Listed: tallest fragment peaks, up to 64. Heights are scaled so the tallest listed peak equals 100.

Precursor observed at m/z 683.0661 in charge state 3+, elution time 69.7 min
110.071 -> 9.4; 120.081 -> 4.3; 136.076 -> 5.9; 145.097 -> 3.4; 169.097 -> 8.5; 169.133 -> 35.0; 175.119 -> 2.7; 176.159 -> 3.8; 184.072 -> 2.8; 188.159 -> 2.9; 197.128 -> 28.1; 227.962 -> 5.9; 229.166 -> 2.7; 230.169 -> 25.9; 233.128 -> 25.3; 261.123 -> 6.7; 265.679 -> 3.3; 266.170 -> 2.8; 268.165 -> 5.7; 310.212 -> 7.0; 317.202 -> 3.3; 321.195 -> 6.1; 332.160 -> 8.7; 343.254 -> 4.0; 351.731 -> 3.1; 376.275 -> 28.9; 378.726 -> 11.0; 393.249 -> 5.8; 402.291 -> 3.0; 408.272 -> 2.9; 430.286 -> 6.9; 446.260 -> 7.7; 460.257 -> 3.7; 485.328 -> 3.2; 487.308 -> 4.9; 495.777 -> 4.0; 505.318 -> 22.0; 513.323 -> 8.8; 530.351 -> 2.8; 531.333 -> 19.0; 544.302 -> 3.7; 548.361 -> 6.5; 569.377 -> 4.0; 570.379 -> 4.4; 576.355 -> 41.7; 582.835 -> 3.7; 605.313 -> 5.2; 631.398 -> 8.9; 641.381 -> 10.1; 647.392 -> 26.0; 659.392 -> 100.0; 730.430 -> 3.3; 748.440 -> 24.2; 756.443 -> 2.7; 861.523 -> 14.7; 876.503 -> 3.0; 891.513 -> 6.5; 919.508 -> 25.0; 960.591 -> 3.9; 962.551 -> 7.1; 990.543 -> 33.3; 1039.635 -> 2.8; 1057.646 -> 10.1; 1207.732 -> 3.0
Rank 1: [+229.1629]-SLTQPYAPVLTAAEK[+229.1629]
Estimated confidence: near certain
Calculated mass: 2046.1767 Da; Error: -0.1 ppm; Matched intensity: 81%; Backbone bonds with an ion: 14 of 14; Measured neutral mass: 2046.176 Da; Order taken from the database: none
Fragment annotation: 376.275 -> y1+, 505.318 -> y2+, 576.355 -> y3+, 647.392 -> y4+, 748.440 -> y5+, 861.523 -> y6+, 960.591 -> y7+, 1057.646 -> y8+, 317.202 -> b1+, 430.286 -> b2+, 531.333 -> b3+, 659.392 -> b4+, 756.443 -> b5+, 919.508 -> b6+, 990.543 -> b7+, 487.308 -> y2-H2O+, 730.430 -> y5-H2O+, 1039.635 -> y8-H2O+, 513.323 -> b3-H2O+, 641.381 -> b4-H2O+, 402.291 -> a2+, 631.398 -> a4+, 891.513 -> a6+, 962.551 -> a7+, 169.097 -> internal AP, 169.133 -> internal PV-CO, 197.128 -> internal PV, 233.128 -> internal PY-CO, 261.123 -> internal PY, 268.165 -> internal APV, 310.212 -> internal PVL, 332.160 -> internal PYA, 136.076 -> Y immonium, 230.169 -> intact tag

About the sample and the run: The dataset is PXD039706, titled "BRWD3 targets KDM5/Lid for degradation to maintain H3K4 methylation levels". The sample derives from Drosophila melanogaster. Experimental condition: material: embryos; time: 18-24 h after egg laying; extract: anti-HA immunoprecipitation; mixed conditions: BRWD3-HA IP and Oregon-R control IP, 3 replicates each. The digestion used trypsin. Precursors were fragmented using HCD; instrument: Orbitrap Fusion.